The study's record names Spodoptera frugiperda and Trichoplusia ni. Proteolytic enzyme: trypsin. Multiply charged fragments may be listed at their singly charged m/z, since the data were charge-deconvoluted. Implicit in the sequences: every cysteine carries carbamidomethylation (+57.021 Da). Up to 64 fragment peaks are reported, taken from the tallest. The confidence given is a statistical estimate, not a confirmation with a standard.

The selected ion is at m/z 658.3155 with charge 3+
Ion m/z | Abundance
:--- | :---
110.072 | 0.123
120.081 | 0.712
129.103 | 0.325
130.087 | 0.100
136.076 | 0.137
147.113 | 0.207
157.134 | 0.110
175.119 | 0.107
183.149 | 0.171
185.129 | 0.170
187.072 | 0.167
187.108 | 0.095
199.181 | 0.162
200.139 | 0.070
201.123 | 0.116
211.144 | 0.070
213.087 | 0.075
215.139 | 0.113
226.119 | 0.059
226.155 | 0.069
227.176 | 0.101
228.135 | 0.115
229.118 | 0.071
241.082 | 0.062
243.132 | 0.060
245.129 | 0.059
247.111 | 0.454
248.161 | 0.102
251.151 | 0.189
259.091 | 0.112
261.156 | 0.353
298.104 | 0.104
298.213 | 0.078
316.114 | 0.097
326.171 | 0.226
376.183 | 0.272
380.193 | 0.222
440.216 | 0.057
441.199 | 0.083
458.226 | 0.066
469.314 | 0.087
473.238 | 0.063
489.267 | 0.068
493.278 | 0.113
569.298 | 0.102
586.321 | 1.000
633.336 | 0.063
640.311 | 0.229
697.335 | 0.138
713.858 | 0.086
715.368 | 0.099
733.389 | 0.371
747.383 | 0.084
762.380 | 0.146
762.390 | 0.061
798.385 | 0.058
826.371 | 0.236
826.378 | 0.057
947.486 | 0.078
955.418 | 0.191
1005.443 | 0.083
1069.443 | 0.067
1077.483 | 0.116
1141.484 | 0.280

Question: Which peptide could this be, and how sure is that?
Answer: LHELM(ox)GEEADVFPIDNK (secure, 99%)

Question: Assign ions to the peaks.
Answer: 147.113 y1; 261.156 y2; 376.183 y3; 489.267 y4; 586.321 y5; 733.389 y6; 947.486 y8; 251.151 b2; 380.193 b3; 493.278 b4; 640.311 b5; 697.335 b6; 826.378 b7; 955.418 b8; 1141.484 b10; 129.103 y1-18; 130.087 y1-17; 569.298 y5-17; 633.336 b6-64; 762.380 b7-64; 1077.483 b10-64; 798.385 a7; 183.149 int. PI-28; 187.072 int. GE; 201.123 int. ID-28; 211.144 int. PI; 215.139 int. EL-28; 229.118 int. ID; 241.082 int. EE-18; 243.132 int. EL; 245.129 int. FP; 259.091 int. EE; 298.104 int. GEE-18; 316.114 int. GEE; 326.171 int. PID; 440.216 int. PIDN; 473.238 int. FPID; 110.072 Imm-H; 120.081 Imm-F